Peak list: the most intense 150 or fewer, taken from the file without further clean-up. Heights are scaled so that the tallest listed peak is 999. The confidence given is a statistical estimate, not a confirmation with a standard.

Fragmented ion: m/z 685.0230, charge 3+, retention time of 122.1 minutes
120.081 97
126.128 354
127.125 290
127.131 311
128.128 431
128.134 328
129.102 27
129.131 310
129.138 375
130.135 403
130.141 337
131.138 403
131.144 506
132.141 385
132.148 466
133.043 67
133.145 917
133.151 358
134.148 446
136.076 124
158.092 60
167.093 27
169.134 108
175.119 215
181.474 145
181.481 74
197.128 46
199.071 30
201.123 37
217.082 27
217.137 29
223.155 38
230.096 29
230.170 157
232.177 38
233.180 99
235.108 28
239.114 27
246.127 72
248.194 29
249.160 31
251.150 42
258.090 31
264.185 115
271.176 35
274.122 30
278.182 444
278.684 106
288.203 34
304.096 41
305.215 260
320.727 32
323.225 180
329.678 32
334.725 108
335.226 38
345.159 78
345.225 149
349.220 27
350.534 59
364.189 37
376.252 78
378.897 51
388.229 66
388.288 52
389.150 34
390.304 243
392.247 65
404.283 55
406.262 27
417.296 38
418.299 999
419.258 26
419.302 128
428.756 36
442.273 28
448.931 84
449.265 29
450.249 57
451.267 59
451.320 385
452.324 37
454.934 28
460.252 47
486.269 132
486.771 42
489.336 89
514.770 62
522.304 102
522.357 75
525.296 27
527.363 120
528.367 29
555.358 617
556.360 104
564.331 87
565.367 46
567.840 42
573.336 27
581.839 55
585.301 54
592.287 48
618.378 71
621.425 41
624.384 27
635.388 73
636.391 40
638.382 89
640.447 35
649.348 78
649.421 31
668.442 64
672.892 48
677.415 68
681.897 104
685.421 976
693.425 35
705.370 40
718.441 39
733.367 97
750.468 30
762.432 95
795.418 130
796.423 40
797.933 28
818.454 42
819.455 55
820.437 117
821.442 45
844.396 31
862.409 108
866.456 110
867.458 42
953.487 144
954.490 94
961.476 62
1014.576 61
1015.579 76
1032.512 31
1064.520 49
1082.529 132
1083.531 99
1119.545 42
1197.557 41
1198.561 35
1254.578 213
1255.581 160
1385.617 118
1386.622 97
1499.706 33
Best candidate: [+304.2071]-IHLMGDESAC[+57.0215]IAYIR (prob. 0.99)
Modifications: a TMTpro tag on the N-terminus and carbamidomethylation on C10 | Error: +0.7 ppm | Intensity explained: 68% | Backbone bonds with an ion: 14 of 14 | Order taken from the database: none
Fragment assignments:
- 175.119: y1
- 288.203: y2
- 451.267: y3
- 522.304: y4
- 635.388: y5
- 795.418: y6
- 866.456: y7
- 953.487: y8
- 1082.529: y9
- 1197.557: y10
- 1254.578: y11
- 1385.617: y12
- 418.299: b1
- 555.358: b2
- 278.182: b2²⁺
- 668.442: b3
- 334.725: b3²⁺
- 428.756: b5²⁺
- 486.269: b6²⁺
- 158.092: y1-NH3
- 271.176: y2-NH3
- 1064.520: y9-H2O
- 585.301: b8-H2O²⁺
- 390.304: a1
- 527.363: a2
- 640.447: a3
- 199.071: internal ES-H2O
- 217.082: internal ES
- 223.155: internal HL-CO
- 235.108: internal AY
- 246.127: internal C[+57.0215]I-CO
- 251.150: internal HL
- 274.122: internal C[+57.0215]I
- 304.096: internal MGD
- 345.159: internal AC[+57.0215]I
- 133.043: imm(C(cam))
- 136.076: imm(Y)
- 305.215: intact tag
- 126.128: reporter ion
- 127.125: reporter ion
- 127.131: reporter ion
- 128.128: reporter ion
- 128.134: reporter ion
- 129.131: reporter ion
- 129.138: reporter ion
- 130.135: reporter ion
- 130.141: reporter ion
- 131.138: reporter ion
- 131.144: reporter ion
- 132.141: reporter ion
- 132.148: reporter ion
- 133.145: reporter ion
- 133.151: reporter ion
- 134.148: reporter ion
- 278.684: b2²⁺+i
- 335.226: b3²⁺+i
- 419.302: b1+i
- 486.771: b6²⁺+i
- 528.367: a2+i
- 556.360: b2+i
- 636.391: y5+i
- 796.423: y6+i
- 867.458: y7+i
- 954.490: y8+i
- 1083.531: y9+i
- 1198.561: y10+i
- 1255.581: y11+i
- 1386.622: y12+i

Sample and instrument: The study's record names Homo sapiens and Mus musculus. Cleavage enzyme: trypsin. Mass spectrometer Orbitrap Eclipse, fragmentation HCD.